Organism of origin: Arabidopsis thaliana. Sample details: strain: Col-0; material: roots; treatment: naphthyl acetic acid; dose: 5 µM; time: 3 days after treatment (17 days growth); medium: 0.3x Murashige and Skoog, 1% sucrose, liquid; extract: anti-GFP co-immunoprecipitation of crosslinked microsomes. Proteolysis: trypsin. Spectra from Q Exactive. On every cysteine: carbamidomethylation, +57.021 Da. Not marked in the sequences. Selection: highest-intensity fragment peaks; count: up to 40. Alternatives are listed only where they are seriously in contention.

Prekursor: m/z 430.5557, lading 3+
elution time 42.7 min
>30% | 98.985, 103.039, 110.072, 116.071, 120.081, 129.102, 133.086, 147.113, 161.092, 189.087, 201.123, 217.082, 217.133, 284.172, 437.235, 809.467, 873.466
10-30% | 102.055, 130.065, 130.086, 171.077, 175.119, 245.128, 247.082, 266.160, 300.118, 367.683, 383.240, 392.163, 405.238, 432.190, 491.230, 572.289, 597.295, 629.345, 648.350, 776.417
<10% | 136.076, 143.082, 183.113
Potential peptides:
1. TSEVPFM(+15.99)VVHK (prob. 0.99)
PTMs: oxidation on M7 | Elemental formula: C58H92N14O17S | Theoretical neutral mass: 1288.6486 Da | Precursor mass error: -2.5 ppm | Intensity explained: 66% | Bond coverage: 7 of 10 | Order taken from the database: T1-S2, E3-V4, M7-V8
Peak identities:
| m/z | ion |
|---|---|
| 102.055 | imm. E |
| 110.072 | imm. H |
| 120.081 | imm. F |
| 129.102 | y1-H2O |
| 130.086 | y1-NH3 |
| 147.113 | y1 |
| 161.092 | a2 |
| 171.077 | b2-H2O |
| 189.087 | b2 |
| 217.082 | internal-SE |
| 217.133 | internal-PF-CO |
| 245.128 | internal-PF |
| 266.160 | y2-H2O |
| 284.172 | y2 |
| 300.118 | b3-H2O |
| 383.240 | y3 |
| 392.163 | internal-PFM(+15.99) |
| 405.238 | y7-CH4SO^2 |
| 437.235 | y7^2 |
| 491.230 | internal-VPFM(+15.99) |
| 629.345 | y5 |
| 776.417 | y6 |
| 809.467 | y7-CH4SO |
| 873.466 | y7 |